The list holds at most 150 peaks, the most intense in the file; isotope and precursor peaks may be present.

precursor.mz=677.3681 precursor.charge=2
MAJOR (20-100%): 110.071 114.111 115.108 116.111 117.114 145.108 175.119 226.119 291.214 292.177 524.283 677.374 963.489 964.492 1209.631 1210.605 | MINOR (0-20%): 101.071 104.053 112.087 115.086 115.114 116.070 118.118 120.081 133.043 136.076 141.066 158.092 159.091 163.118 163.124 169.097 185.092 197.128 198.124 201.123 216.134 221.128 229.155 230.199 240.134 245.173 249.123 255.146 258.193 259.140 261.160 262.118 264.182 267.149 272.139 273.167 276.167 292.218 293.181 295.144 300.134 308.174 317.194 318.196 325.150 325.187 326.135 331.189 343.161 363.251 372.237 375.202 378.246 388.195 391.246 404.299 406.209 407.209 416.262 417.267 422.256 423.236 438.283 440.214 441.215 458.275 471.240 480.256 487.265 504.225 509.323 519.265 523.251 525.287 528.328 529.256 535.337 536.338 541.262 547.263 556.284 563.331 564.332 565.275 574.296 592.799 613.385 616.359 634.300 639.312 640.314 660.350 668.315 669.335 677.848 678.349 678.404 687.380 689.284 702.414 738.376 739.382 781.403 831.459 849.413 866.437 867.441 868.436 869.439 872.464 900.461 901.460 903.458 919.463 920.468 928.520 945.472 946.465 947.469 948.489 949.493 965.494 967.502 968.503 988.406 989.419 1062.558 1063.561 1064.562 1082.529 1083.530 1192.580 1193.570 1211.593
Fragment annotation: 963.489 y8 | 116.111 tag reporter | 117.114 tag reporter | 115.108 tag reporter | 114.111 tag reporter | 292.177 b1 | 964.492 y8 iso1 | 145.108 whole tag | 524.283 y4 | 175.119 y1 | 264.182 a1 | 120.081 immonium F | 1062.558 y9 | 1063.561 y9 iso1 | 391.246 b2 | 525.287 y4 iso1 | 325.187 internal VPQ | 259.140 y2-NH3 | 440.214 internal PQVD | 965.494 y8 iso2 | 866.437 y7 | 158.092 y1-NH3 | 738.376 y6 | 293.181 b1 iso1 | 946.465 y8-NH3 | 276.167 y2 | 639.312 y5 | 945.472 y8-H2O | 363.251 a2 | 849.413 y7-NH3 | 616.359 b4 | 541.262 internal PQVDT | 739.382 y6 iso1 | 101.071 immonium Q | 115.114 tag reporter | 423.236 y3 | 640.314 y5 iso1 | 867.441 y7 iso1 | 112.087 immonium R-NH3 | 406.209 y3-NH3 | 947.469 y8-NH3 iso1 | 118.118 tag reporter iso1 | 1064.562 y9 iso2 | 441.215 internal PQVD iso1 | 343.161 internal QVD
Proposed peptides:
1) [iTRAQ4plex]-FVPQVDTFTR (confidence 99%)
Modifications: an iTRAQ 4-plex tag on the N-terminus; Monoisotopic mass: 1352.7210 Da; Share of listed intensity explained: 60%; Cleavages seen: 9 of 9; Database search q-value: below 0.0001; Organism: Mus musculus; Residues whose order the peaks leave open: none

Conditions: Sample: Mus musculus. Recorded for this sample: material: sperm; itraq mix: Cmtm4 knockout and wild type. Digestion of the proteins employed trypsin. Data were collected on Q Exactive.